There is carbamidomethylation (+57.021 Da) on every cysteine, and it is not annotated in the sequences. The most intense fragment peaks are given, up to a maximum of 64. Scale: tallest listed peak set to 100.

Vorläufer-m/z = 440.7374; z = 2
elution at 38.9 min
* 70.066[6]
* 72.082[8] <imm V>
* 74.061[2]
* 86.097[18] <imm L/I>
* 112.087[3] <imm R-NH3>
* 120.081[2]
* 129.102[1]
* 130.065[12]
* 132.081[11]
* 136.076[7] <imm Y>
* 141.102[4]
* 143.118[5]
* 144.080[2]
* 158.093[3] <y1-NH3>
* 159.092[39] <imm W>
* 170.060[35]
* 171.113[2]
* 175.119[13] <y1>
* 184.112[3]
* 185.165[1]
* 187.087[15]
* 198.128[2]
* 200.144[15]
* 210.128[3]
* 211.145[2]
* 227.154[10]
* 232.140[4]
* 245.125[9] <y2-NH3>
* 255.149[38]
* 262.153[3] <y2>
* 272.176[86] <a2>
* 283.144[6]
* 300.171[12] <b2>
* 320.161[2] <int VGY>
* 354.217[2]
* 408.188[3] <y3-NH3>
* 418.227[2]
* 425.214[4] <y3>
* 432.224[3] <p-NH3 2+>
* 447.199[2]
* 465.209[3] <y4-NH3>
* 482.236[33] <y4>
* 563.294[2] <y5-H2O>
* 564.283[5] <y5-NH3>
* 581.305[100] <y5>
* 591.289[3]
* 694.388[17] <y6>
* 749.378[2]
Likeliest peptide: WIVGYSR
Probability: 0.99
Molecular formula: C42H61N11O10
Calculated monoisotopic mass: 879.4603 Da
Mass error: -0.0 ppm
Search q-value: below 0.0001
Protein match: Small ribosomal subunit protein uS7 (rpsG, Q0RRS5)
Observed mass: 879.460 Da
Stretches of unproven order: none

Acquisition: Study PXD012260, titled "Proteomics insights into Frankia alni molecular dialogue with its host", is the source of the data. The sample was sourced from Frankia alni ACN14a. Sample conditions: strain: ACN14a. The enzyme used for digestion was trypsin. MS instrument: Q Exactive.